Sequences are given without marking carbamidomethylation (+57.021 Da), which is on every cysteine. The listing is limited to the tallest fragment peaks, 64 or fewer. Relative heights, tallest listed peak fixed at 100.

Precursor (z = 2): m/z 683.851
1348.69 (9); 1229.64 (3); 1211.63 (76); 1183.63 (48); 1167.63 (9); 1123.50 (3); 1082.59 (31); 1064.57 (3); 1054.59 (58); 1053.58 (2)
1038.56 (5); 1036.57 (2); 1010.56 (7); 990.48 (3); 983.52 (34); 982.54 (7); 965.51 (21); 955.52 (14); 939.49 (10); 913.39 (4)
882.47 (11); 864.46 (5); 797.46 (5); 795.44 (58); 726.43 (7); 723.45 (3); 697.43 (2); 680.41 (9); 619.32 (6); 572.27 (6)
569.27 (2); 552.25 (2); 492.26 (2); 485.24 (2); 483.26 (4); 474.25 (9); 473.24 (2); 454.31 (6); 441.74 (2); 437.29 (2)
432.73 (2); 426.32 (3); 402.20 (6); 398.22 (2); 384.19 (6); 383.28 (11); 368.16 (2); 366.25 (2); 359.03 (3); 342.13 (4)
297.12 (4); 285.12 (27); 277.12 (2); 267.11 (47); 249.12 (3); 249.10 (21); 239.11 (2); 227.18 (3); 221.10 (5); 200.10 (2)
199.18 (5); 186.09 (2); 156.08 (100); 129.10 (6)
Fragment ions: 156.08: y1 +H, 285.12: y2 +E, 384.19: y3 +V, 485.24: y4 +T, 572.27: y5 +S, 913.39: y8 +PED, 227.18: b2 +II, 383.28: b3 +R, 454.31: b4 +A, 680.41: b6 +PE, 795.44: b7 +D, 398.22: b7++, 882.47: b8 +S, 441.74: b8++, 983.52: b9 +T, 492.26: b9++, 1082.59: b10 +V, 1211.63: b11 +E, 267.11: y2-H2O, 1123.50: y10-NH3, 366.25: b3-NH3, 437.29: b4-NH3, 864.46: b8-H2O, 432.73: b8-H2O++, 965.51: b9-H2O, 483.26: b9-H2O++, 1064.57: b10-H2O, 199.18: a2, 426.32: a4, 955.52: a9, 1054.59: a10, 1183.63: a11, 342.13: int. PED
Possible identities:
  IIRAPEDSTVEH [0.99]
Monoisotopic mass: 1365.6888 Da
Explained intensity: 80%
Bond coverage: 9 of 11
Protein: Methylcrotonoyl-CoA carboxylase subunit alpha, mitochondrial (mccc-1, O45430)
Location: 641-652
Organism: Caenorhabditis elegans
Precursor neutral mass: 1365.687 Da
Order not fixed by the main ion series: P5-E6

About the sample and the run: The origin of the sample is Caenorhabditis elegans. The study asks whether the disordered C-terminal domain of the synaptonemal complex protein SYP-4 carries phosphorylation sites that regulate meiotic crossovers in C. elegans. HA-tagged SYP-4 was immunoprecipitated from meiotic nuclei of synchronised young adults (three biological replicates; two trypsin-digested, one chymotrypsin-digested) and analysed for phosphosites. There are no treatment or genotype comparisons. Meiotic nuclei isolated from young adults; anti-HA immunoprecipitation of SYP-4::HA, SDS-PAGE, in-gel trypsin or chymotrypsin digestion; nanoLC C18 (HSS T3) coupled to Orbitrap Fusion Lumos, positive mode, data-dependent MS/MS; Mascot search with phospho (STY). The sample: strain: syp-4::ha(ie29); gfp::cosa-1(meIs8); genotype: HA-tagged SYP-4, GFP-tagged COSA-1; material: meiotic nuclei from germline; time: young adult (48 hours after L1); medium: peptone-enriched nematode growth medium with E. coli OP50; treatment: bait: anti-HA antibody (SYP-4::HA); extract: anti-HA immunoprecipitation, in-gel digestion. Enzymatic digestion was performed using chymotrypsin.